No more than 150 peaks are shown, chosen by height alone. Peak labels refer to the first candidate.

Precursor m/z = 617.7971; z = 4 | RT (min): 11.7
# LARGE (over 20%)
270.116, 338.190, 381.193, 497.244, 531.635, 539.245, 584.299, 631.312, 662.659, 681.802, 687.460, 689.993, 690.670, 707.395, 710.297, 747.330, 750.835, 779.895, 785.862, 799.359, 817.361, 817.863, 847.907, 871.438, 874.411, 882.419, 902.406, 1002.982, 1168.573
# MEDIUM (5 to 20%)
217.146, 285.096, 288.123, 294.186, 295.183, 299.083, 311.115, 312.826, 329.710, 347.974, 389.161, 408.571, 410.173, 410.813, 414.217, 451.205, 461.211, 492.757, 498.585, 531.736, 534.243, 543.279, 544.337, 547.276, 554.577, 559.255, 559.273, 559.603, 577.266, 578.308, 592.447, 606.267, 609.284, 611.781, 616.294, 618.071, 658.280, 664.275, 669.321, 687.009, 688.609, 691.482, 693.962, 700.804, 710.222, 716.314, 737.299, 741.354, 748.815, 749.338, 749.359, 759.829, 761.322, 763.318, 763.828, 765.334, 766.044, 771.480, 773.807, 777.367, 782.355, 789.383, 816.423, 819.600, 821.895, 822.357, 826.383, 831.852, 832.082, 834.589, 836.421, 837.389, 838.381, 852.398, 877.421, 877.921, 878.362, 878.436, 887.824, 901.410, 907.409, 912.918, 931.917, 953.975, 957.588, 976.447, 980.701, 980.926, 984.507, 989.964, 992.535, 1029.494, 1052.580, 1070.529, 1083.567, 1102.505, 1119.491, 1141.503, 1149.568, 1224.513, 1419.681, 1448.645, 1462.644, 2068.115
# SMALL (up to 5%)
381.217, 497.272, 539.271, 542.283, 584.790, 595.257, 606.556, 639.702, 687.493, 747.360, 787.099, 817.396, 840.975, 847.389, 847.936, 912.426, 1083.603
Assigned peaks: 294.186 is y2 +FK, 544.337 is y4 +HI, 707.395 is y5 +Y, 836.421 is y6 +E, 1070.529 is y8 +SF, 584.299 is y9^2 +P, 1419.681 is y11 +DH, 847.907 is y13^2 +M[+15.9949]K, 912.426 is y14^2 +E, 689.993 is y16^3 +PF, 288.123 is b3 +GTE, 1149.568 is y9-18
Shortlist: {"GTEIPFEM[+15.9949]KDHPSFEYHIFK": "highly likely"}
Molecular formula: C115H162N26O33S
Precursor error: +3.0 ppm
Explained intensity: 13%
Cleavages seen: 11 of 19
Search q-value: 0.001
Protein: Elongation factor 1-gamma, putative (PBK173_000413000, A0A122ISF6)
Precursor neutral mass: 2467.159 Da

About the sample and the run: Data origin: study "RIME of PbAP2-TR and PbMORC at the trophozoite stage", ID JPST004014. In terms of species, the sample is from Plasmodium berghei. Conditions of this sample: material: parasites from infected mouse whole blood; time: 12 h post infection (trophozoite stage); extract: anti-GFP chromatin immunoprecipitation (RIME). Protein cleavage by trypsin.